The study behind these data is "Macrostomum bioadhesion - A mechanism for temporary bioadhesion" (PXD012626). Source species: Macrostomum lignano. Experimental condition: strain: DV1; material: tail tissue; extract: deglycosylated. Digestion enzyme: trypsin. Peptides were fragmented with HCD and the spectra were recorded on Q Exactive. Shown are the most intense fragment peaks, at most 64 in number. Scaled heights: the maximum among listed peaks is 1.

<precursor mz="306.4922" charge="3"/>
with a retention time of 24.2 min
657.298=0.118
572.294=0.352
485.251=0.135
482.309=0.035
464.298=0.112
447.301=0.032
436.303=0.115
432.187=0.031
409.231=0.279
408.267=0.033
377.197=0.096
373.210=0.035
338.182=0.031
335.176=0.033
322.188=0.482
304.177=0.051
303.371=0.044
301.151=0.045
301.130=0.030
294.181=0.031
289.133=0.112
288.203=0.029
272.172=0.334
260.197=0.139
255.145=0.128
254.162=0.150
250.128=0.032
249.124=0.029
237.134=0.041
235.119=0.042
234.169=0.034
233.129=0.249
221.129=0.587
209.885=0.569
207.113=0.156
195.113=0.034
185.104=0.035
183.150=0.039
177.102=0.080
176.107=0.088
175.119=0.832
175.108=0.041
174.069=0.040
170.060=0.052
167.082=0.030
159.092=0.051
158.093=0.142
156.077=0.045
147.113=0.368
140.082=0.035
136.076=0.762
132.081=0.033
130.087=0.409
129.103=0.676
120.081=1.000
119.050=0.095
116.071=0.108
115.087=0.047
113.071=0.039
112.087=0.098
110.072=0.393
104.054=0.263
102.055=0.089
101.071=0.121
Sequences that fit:
1) TFPYHPR (confidence 0.98)
PTMs: none
Molecular formula: C44H60N12O10
Theoretical neutral mass: 916.4555 Da
Precursor neutral mass: 916.455 Da
Peak annotations:
  110.072 H immonium
  112.087 R-NH3 immonium
  120.081 F immonium
  136.076 Y immonium
  158.093 y(1)-NH3
  175.119 y(1)
  221.129 a(2)
  235.119 HP internal
  249.124 b(2)
  254.162 y(2)-H2O
  255.145 y(2)-NH3
  272.172 y(2)
  301.130 YH internal
  335.176 y(5)²⁺
  409.231 y(3)
  572.294 y(4)